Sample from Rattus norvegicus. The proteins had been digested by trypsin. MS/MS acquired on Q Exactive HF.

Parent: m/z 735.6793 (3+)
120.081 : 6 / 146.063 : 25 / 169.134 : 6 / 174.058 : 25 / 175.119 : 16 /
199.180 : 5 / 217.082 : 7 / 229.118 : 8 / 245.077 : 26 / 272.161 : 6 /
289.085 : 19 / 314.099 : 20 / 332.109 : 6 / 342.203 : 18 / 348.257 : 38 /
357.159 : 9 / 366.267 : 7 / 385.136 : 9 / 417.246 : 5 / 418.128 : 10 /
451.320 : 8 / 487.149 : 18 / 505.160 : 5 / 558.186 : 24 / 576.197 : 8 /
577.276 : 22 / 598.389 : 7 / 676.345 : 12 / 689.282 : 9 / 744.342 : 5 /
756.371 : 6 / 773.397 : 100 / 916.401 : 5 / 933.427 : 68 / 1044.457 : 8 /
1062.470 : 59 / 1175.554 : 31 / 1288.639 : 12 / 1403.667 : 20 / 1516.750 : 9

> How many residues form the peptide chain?
Peptide length = 18 residues.

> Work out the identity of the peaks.
146.063,a1
174.058,b1
175.119,y1
217.082,int(ES)
229.118,int(LD)
245.077,int(DE)
272.161,int(SAL)
289.085,b2
314.099,int(DES-H2O)
332.109,int(DES)
342.203,int(LLD)
357.159,int(C(+57.02)PV)
417.246,y3
418.128,b3
487.149,b4-H2O
505.160,b4
558.186,b5-H2O
576.197,b5
577.276,y4
676.345,y5
689.282,b6
756.371,y6-NH3
773.397,y6
916.401,y7-NH3
933.427,y7
1044.457,y8-H2O
1062.470,y8
1175.554,y9
1288.639,y10
1403.667,y11
1516.750,y12

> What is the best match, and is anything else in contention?
(+42.01)-MDESALLDLLEC(+57.02)PVC(+57.02)LER - almost certain, 99%

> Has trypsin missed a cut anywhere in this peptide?
No missed sites.

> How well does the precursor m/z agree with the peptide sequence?
Expected m/z 735.6794; deviation -0.1 ppm.

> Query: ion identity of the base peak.
Identity of m/z 773.397: y6 - the last 6 residues (PVCLER), charge 1+.

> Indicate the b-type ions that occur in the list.
b1, b2, b3, b4, b5 and b6.